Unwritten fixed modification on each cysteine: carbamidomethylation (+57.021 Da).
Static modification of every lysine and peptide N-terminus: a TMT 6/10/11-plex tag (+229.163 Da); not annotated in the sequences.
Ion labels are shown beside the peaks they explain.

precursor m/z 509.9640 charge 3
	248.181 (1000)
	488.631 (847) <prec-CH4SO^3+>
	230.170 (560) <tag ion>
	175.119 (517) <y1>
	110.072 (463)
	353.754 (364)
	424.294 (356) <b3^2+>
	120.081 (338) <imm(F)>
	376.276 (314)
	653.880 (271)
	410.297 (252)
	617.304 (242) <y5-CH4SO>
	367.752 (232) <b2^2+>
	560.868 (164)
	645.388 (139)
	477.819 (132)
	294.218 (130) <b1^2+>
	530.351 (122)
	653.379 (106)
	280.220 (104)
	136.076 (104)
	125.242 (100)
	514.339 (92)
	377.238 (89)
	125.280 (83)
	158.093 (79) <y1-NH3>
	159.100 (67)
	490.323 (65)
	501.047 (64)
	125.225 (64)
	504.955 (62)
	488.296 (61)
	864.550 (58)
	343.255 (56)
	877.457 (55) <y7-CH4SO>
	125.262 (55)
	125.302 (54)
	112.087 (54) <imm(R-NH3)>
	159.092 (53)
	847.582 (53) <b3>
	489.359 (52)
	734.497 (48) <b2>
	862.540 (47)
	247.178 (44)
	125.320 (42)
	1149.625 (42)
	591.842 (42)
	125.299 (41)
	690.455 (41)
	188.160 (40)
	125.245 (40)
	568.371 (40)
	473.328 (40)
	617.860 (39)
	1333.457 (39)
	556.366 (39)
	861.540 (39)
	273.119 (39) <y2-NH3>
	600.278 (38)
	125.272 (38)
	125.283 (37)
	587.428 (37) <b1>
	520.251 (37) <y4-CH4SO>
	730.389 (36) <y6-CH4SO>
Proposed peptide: KFLPM[Oxidation]FDR (confidence 90%)
PTMs: oxidation on M5
Calculated monoisotopic mass: 1526.8685 Da
Precursor error: +1.1 ppm
Cleavages seen: 4 of 7
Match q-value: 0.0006
Protein: 10 kDa heat shock protein, mitochondrial (COQ10B, A0A8C5FRQ5)
Species: Gadus morhua
Measured neutral mass: 1526.870 Da
Order not shown by the fragments: P4-D7

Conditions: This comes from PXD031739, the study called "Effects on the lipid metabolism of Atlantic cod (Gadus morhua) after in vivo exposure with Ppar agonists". Derived from Gadus morhua. Conditions of this sample: material: liver. Proteins were proteolysed with trypsin. Instrument: Q Exactive, HCD.